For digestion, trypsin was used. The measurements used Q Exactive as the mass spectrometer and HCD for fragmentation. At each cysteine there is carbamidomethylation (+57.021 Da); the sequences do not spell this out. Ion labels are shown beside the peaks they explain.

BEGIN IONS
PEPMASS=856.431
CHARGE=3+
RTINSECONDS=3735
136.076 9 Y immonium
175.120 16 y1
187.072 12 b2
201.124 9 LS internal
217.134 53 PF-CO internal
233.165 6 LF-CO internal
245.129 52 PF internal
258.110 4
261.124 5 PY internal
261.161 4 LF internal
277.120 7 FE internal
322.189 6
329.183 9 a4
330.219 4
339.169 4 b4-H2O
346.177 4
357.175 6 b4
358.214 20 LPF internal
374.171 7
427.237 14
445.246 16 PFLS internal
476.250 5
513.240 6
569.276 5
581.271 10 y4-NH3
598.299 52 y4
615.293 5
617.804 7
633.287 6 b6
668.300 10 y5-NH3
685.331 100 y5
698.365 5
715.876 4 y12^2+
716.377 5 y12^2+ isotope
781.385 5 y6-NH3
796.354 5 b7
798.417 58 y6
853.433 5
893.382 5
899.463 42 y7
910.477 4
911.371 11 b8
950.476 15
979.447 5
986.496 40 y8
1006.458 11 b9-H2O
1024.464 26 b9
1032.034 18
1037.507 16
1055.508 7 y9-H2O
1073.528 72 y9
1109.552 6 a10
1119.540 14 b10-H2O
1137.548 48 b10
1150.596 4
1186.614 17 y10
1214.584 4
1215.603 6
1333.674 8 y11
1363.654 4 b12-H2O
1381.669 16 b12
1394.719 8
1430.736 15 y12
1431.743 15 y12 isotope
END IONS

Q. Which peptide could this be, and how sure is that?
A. GEGLFEYDLLPFLSSTISPYYR - secure, 99%

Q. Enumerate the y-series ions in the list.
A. y1, y4, y5, y6, y7, y8, y9, y10, y11 and y12.

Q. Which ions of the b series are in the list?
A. b2, b4, b6, b7, b8, b9, b10 and b12.

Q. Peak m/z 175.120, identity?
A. The signal at m/z 175.120 is annotated y1: the last residue (R), charge 1+.